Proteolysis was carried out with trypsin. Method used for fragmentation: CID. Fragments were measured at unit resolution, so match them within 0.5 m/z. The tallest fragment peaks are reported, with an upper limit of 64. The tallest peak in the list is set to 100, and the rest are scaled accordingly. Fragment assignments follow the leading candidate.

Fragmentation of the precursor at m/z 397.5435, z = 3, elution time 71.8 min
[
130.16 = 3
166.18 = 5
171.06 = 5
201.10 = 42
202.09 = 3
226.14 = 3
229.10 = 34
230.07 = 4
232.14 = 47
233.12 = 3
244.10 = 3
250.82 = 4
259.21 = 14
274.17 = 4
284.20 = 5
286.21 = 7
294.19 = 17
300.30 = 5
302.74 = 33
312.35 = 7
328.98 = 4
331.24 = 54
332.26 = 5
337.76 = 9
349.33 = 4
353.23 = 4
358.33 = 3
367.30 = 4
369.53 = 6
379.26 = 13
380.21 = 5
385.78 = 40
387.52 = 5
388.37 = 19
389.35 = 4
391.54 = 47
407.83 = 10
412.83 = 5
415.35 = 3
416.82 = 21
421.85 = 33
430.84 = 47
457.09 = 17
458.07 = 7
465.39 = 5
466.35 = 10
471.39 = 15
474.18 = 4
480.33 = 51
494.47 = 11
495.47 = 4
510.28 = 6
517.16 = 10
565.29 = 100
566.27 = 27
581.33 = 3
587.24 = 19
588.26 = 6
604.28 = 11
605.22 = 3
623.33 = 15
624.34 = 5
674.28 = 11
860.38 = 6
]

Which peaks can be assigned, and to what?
{"232.14": "y2 +GR", "331.24": "y3 +V", "517.16": "y4 +W", "259.21": "y4²⁺", "604.28": "y5 +S", "302.74": "y5²⁺", "367.30": "y6²⁺ +E", "474.18": "y8²⁺ +TL", "244.10": "b2 +DK", "587.24": "b5 +TLE", "294.19": "b5²⁺", "674.28": "b6 +S", "337.76": "b6²⁺", "860.38": "b7 +W", "430.84": "b7²⁺", "480.33": "b8²⁺ +V", "226.14": "b2-H2O", "421.85": "b7-H2O²⁺", "471.39": "b8-H2O²⁺", "391.54": "parent-H2O³⁺", "588.26": "b5 iso1", "605.22": "y5 iso1"}

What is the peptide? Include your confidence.
DKTLESWVGR, probability 0.99

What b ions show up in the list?
b2, b5, b6, b7 and b8.

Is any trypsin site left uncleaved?
Count: 1. Location: after K2.